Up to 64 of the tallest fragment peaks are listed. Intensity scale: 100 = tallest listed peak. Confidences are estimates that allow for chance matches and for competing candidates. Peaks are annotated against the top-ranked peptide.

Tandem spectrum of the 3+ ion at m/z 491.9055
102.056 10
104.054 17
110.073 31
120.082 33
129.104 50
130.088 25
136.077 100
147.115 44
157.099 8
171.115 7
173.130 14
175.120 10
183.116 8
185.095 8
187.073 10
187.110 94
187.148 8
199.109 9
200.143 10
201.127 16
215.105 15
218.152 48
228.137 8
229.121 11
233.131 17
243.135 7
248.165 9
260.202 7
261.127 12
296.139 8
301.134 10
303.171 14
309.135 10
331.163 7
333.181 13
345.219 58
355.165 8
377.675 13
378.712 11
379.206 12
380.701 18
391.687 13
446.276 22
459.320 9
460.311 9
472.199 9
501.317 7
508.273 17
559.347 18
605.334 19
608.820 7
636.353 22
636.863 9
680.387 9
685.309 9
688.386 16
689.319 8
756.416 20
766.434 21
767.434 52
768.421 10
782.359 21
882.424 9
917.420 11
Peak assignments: 147.115 y1 | 248.165 y2 | 345.219 y3 | 508.273 y4 | 605.334 y5 | 303.171 y5++ | 309.135 b3 | 472.199 b4 | 129.104 y1-H2O | 130.088 y1-NH3 | 301.134 b5-H2O++ | 110.073 imm. H | 120.082 imm. F | 136.077 imm. Y
ID: GNHYFYSPYPTK
Conf.: secure, 99%
Next best: none in contention
PTMs: none | Chemical formula: C71H92N16O19 | Monoisotopic mass: 1472.6725 Da | Backbone bonds with an ion: 7 of 11 | Organism: Homo sapiens | Neutral mass: 1472.695 Da | Termini: one end was not made by the enzyme

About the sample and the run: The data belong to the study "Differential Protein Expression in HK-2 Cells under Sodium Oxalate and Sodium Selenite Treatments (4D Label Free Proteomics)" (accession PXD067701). Source organism: Homo sapiens. Sample details: strain: HK-2; material: cells; treatment: sodium oxalate. The sample was digested using trypsin. The fragmentation method was HCD, and the measurements were made on Q Exactive.